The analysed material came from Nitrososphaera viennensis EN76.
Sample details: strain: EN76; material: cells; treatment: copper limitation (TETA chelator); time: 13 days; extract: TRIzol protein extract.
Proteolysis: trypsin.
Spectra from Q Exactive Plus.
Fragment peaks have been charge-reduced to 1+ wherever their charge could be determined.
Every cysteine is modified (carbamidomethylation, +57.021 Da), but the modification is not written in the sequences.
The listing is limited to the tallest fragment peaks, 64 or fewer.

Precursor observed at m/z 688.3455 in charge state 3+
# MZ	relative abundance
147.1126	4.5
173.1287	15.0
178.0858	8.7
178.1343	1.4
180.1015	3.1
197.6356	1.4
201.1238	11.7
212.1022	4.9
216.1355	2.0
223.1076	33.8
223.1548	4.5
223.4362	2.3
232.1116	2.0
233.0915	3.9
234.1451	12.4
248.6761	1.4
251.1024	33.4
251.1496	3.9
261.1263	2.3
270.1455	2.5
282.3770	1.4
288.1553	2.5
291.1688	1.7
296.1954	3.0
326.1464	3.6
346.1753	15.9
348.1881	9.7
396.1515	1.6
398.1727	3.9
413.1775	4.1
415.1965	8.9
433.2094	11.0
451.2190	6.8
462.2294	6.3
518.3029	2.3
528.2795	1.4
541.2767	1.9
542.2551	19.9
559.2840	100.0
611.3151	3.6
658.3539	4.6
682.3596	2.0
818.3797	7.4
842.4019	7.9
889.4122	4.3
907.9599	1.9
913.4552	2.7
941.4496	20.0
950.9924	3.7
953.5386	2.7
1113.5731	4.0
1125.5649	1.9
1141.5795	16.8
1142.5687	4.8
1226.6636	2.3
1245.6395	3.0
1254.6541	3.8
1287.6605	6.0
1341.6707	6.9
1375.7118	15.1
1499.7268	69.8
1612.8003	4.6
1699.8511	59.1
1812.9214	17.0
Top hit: YSISLPDRELACVPNNSK
Confidence: 99%
Molecular formula: C88H143N25O30S
Calculated mass: 2062.0153 Da
Explained intensity: 76%
From protein: tRNA-splicing ligase RtcB (rtcB, A0A060HJR9)
Residues: 268-285
Fragment matches:
y1	147.1126
int. SI-CO	173.1287
int. SI	201.1238
int. PN	212.1022
y2-H2O	216.1355
a2	223.1076
b2-H2O	233.0915
y2	234.1451
b2	251.1024
int. SIS-H2O	270.1455
int. SIS	288.1553
int. PNN	326.1464
b3-H2O	346.1753
y3	348.1881
int. PNNS	413.1775
b4-H2O	433.2094
b4	451.2190
y4	462.2294
y5-H2O	541.2767
y5-NH3	542.2551
y5	559.2840
int. PDREL	611.3151
y6	658.3539
y7	818.3797
y8	889.4122
b11	1245.6395
y11	1287.6605
y13	1499.7268
y14	1612.8003
y15	1699.8511
y16	1812.9214